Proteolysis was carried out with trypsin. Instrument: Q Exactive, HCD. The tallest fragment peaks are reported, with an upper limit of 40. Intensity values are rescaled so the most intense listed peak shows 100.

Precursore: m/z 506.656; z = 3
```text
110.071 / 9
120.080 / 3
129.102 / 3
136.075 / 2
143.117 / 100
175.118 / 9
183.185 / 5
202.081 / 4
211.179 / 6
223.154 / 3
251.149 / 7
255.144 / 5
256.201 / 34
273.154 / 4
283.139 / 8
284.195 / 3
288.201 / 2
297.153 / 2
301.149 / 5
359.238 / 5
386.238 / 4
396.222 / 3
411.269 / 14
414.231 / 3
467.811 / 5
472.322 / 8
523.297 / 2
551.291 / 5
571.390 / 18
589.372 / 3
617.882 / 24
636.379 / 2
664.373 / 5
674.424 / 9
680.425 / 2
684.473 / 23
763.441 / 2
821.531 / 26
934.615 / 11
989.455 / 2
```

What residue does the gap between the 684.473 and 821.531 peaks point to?
Taking the difference yields 137.058, in agreement with histidine (H), residue mass 137.059.

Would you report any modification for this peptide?
Yes, this peptide carries carbamidomethylation on the N-terminus.

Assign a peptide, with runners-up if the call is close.
  [+57.0215]-ILGGSVLHLVLALR (probable, 85%)

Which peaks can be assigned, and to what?
Imm-H = 110.07, a1 = 143.12, y1 = 175.12, internal GGS = 202.08, internal LH-CO = 223.15, internal LH = 251.15, a2 = 256.20, b2 = 284.20, y2 = 288.20, internal GGSV = 301.15, y3 = 359.24, y7++ = 411.27, y8++ = 467.81, y4 = 472.32, y5 = 571.39, y11++ = 589.37, y12++ = 617.88, y13++ = 674.42, y6 = 684.47, y7 = 821.53, y8 = 934.62

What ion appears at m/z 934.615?
At m/z 934.615: y8, corresponding to the last 8 residues (LHLVLALR), charge 1+.

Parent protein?
Ubiquitin-like protein NEDD8 (NEDD8, Q15843), residues 61 to 74.